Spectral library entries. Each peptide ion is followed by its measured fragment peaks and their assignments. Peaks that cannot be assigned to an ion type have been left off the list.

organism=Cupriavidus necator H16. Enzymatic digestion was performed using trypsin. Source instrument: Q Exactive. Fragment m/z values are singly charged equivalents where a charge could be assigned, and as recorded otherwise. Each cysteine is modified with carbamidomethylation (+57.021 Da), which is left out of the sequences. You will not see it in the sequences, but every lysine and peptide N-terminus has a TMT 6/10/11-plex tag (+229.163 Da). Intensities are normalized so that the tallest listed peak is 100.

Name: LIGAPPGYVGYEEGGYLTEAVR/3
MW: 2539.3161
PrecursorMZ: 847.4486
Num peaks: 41
136.076 100 immonium Y
155.082 4 int PG
158.093 5 y1-NH3
175.120 24 y1
193.098 16 int GY-CO
221.093 8 int GY
230.171 24 cleaved tag
241.083 3 int EE-H2O
252.136 15 int PPG
259.094 5 int EE
265.120 4 int YE-CO
274.189 4 y2
293.115 5 int YE
315.261 6 a1
343.256 12 b1
345.227 10 y3
415.200 9 int PPGY
456.340 10 b2
474.268 6 y4
513.362 23 b3
514.267 4 int PPGYV
556.404 13 a4
571.290 5 int PPGYVG
575.317 12 y5
584.399 92 b4
681.452 15 b5
688.401 12 y6
835.526 36 b7
851.464 7 y7
908.486 11 y8
965.506 29 y9
970.593 8 a8
998.589 27 b8
1076.537 3 y10-H2O
1094.550 20 y10
1097.658 8 b9
1154.680 10 b10
1205.580 4 y11-H2O
1223.592 13 y11
1386.656 4 y12
1443.677 16 y13
Confidence: 0.99